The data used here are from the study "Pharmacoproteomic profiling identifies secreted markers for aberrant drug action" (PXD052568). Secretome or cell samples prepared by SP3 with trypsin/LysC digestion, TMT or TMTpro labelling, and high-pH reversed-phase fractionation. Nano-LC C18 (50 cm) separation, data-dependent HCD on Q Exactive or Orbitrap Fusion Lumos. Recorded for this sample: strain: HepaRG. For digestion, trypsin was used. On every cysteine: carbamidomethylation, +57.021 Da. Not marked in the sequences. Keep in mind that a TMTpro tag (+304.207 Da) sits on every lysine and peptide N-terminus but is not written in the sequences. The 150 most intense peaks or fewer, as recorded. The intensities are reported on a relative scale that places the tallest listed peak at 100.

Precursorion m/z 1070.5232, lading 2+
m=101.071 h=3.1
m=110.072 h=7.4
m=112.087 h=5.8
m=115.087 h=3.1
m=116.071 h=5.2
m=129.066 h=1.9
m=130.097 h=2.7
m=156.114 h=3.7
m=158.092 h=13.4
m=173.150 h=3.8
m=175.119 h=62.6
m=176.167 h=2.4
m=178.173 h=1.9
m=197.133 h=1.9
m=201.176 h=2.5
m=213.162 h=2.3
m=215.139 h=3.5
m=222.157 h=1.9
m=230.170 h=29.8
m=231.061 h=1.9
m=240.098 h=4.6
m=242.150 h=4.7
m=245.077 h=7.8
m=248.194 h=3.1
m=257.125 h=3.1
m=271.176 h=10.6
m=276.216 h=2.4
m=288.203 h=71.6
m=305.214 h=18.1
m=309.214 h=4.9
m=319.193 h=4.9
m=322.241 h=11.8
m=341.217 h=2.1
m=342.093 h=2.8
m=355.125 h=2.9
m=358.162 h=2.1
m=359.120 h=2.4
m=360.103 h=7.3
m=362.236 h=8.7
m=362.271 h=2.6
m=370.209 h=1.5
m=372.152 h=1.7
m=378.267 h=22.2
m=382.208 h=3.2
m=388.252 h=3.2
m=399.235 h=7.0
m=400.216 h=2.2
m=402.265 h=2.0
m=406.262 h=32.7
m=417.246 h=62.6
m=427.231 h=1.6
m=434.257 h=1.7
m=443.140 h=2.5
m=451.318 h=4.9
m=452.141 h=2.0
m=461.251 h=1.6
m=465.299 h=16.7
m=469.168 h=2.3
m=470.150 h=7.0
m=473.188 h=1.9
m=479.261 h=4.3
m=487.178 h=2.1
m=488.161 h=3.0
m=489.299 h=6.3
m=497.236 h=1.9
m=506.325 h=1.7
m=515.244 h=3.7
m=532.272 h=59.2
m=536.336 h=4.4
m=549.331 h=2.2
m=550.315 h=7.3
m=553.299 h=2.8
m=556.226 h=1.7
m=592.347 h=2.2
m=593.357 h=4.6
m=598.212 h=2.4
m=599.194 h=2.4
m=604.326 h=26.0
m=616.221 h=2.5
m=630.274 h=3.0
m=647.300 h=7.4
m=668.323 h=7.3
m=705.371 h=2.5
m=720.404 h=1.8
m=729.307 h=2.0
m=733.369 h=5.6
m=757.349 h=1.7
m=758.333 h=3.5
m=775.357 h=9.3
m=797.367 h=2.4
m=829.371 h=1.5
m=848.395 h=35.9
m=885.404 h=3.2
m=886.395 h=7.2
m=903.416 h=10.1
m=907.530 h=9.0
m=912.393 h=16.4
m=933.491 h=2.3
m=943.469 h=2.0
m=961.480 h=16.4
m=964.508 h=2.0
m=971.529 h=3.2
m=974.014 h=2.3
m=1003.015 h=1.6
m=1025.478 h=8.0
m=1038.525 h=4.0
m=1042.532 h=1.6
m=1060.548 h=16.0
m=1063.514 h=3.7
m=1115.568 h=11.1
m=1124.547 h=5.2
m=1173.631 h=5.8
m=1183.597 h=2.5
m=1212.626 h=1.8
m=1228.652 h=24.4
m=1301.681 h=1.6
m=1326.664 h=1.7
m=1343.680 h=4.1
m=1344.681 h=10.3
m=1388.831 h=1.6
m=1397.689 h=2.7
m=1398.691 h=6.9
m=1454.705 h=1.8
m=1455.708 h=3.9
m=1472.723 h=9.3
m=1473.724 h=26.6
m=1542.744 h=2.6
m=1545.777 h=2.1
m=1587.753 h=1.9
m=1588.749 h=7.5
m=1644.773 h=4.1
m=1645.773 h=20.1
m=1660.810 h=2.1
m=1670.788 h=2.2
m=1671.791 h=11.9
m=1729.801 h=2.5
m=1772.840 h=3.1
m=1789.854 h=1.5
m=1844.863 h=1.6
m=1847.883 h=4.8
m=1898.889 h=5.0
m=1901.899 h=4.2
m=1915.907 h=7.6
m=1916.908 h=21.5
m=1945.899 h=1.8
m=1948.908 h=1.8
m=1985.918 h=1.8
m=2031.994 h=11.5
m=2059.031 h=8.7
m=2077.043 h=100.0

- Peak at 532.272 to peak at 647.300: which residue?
  Gap 115.028: aspartate (D), residue mass 115.027.

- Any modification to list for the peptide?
  Yes. Present: oxidation on M2.

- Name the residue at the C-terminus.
  R = arginine.

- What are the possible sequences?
  TM[+15.9949]DEDIVIQQDDEIR [99%]

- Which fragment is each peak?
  {"101.07": "imm. Q", "112.09": "imm. R-NH3", "158.09": "y(1)-NH3", "175.12": "y(1)", "213.16": "internal IV", "231.06": "internal DD", "242.15": "internal IQ", "245.08": "internal DE", "257.13": "internal QQ", "271.18": "y(2)-NH3", "288.20": "y(2)", "305.21": "cleaved tag", "341.22": "internal VIQ", "342.09": "internal DED-H2O", "358.16": "internal EDI", "359.12": "internal QDD", "360.10": "internal DED", "370.21": "internal IQQ", "372.15": "internal QQD", "378.27": "a(1)", "399.24": "y(3)-H2O", "400.22": "y(3)-NH3", "406.26": "b(1)", "417.25": "y(3)", "473.19": "internal DEDI", "487.18": "internal QQDD", "488.16": "internal QDDE", "489.30": "b(2)-CH4SO", "515.24": "y(4)-NH3", "532.27": "y(4)", "553.30": "b(2)", "604.33": "b(3)-CH4SO", "630.27": "y(5)-NH3", "647.30": "y(5)", "668.32": "b(3)", "733.37": "b(4)-CH4SO", "757.35": "y(6)-H2O", "758.33": "y(6)-NH3", "775.36": "y(6)", "797.37": "b(4)", "848.40": "b(5)-CH4SO", "885.40": "y(7)-H2O", "886.40": "y(7)-NH3", "903.42": "y(7)", "912.39": "b(5)", "961.48": "b(6)-CH4SO", "1025.48": "b(6)", "1038.53": "precursor-CH4SO^2", "1060.55": "b(7)-CH4SO", "1115.57": "y(9)", "1124.55": "b(7)", "1173.63": "b(8)-CH4SO", "1228.65": "y(10)", "1326.66": "y(11)-NH3", "1343.68": "y(11)", "1454.71": "y(12)-H2O", "1455.71": "y(12)-NH3", "1472.72": "y(12)", "1587.75": "y(13)", "1670.79": "y(14)-CH4SO", "1948.91": "b(14)-NH3"}

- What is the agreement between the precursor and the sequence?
  From the calculated m/z, 1070.5236, an error of -0.4 ppm follows.

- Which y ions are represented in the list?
  y1, y2, y3, y4, y5, y6, y7, y9, y10, y11, y12 and y13.

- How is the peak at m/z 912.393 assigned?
  The peak at m/z 912.393 comes from b(5), that is, the first 5 residues (TMDED), charge 1+.

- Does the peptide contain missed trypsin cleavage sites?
  None present.